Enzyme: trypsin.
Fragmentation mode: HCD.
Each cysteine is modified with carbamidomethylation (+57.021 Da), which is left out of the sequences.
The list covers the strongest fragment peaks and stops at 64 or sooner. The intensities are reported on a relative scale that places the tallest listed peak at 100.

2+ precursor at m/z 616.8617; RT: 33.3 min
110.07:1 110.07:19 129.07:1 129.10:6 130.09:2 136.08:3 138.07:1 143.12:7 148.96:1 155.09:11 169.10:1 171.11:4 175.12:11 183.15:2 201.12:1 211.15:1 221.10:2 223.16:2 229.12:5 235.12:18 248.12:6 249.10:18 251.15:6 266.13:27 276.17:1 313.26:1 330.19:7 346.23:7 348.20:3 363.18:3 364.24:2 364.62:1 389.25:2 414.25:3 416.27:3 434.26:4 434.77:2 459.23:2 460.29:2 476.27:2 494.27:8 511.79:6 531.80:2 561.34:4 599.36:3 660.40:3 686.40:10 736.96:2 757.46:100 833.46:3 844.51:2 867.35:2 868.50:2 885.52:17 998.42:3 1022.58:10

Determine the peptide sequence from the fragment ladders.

Neutral mass 1231.709 Da (precursor m/z 616.8617, 2+).

y ladder, read from the C-terminal end, beginning with water plus a proton (19.018):
y1 175.12: +156.10 = R
y2 276.17: +101.05 = T
y3 389.25: +113.08 = L/I
y4 460.29: +71.04 = A
y5 561.34: +101.05 = T
y6 660.40: +99.06 = V
y7 757.46: +97.06 = P
y8 885.52: +128.06 = Q
y9 1022.58: +137.06 = H
What is left from the last y ion to MH+: 210.14 = a gap, perhaps L/I + P

b-ion ladder, read starting at the N-terminus, from a single proton (1.007):
b2 211.15: +210.14 = a gap, perhaps L/I + P
b3 348.20: +137.05 = H
b4 476.27: +128.07 = Q

Putting the steps together: [210.14 Da]HQPVTALTR. This is not a full sequence. Any L could be I.

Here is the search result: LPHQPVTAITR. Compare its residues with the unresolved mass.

- LP: calculated 210.137, observed 210.14
Calculated mass 1231.704 Da; observed 1231.709 Da.

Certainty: 99%
Annotated peaks: y7 (757.46), int. HQ (266.13), imm(H) (110.07), int. PH (235.12), y8 (885.52), y1 (175.12), y9 (1022.58), b3-H2O (330.19), y9++ (511.79), y8-H2O++ (434.26), y5 (561.34), b3 (348.20), int. PHQ (363.18), y6 (660.40), b4 (476.27), y8-NH3 (868.50), y3 (389.25), y4 (460.29), a2 (183.15), b4-NH3 (459.23), int. VT (201.12), b2 (211.15), y2 (276.17)